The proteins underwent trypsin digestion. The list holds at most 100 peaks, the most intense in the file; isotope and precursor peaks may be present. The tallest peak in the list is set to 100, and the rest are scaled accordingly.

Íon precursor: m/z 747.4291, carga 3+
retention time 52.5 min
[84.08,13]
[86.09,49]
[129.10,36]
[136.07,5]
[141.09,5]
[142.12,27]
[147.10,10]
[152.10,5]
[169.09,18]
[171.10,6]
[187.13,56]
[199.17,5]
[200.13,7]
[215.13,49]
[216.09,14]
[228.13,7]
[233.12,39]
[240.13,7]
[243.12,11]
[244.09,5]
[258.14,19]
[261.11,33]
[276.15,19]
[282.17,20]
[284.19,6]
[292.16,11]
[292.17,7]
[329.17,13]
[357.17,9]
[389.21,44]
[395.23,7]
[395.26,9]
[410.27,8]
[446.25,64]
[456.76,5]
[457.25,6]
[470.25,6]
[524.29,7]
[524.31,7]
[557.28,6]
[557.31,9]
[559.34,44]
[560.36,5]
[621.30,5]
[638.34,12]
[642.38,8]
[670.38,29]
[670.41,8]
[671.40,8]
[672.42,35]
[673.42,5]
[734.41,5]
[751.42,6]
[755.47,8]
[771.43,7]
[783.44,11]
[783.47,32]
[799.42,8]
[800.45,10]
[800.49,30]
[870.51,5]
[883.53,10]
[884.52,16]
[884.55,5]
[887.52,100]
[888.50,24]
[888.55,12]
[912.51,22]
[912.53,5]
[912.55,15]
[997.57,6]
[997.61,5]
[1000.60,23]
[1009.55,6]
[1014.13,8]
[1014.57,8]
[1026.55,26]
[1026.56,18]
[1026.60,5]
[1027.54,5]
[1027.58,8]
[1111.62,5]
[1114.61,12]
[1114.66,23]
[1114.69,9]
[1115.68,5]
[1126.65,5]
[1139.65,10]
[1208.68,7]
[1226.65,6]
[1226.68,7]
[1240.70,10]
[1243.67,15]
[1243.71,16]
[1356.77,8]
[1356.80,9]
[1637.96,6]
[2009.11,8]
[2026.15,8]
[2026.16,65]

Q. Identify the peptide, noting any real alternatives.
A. ITPYKPAILENLSQLLGLEK
How sure: almost certain
Next best: none in contention

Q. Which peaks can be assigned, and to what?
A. 446.25 y4, 559.34 y5, 672.42 y6, 800.49 y7, 887.52 y8, 1000.60 y9, 1114.66 y10, 1243.67 y11, 1356.77 y12, 1637.96 y15, 883.53 y16++, 2026.16 y18, 771.43 b7, 884.52 b8, 997.61 b9, 1126.65 b10, 1240.70 b11, 783.47 y7-NH3, 870.51 y8-NH3, 1226.65 y11-NH3, 670.38 y12-NH3++, 2009.11 y18-NH3, 457.25 b4-H2O, 410.27 KPAI internal, 524.31 PAILE internal, 557.31 PYKPA internal

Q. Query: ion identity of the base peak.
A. The ion at m/z 887.52 is y8, corresponding to the last 8 residues (SQLLGLEK), charge 1+.

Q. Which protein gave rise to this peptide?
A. Bifunctional enzyme IspD/IspF (ispDF, O25664, Helicobacter pylori), residues 351 to 370.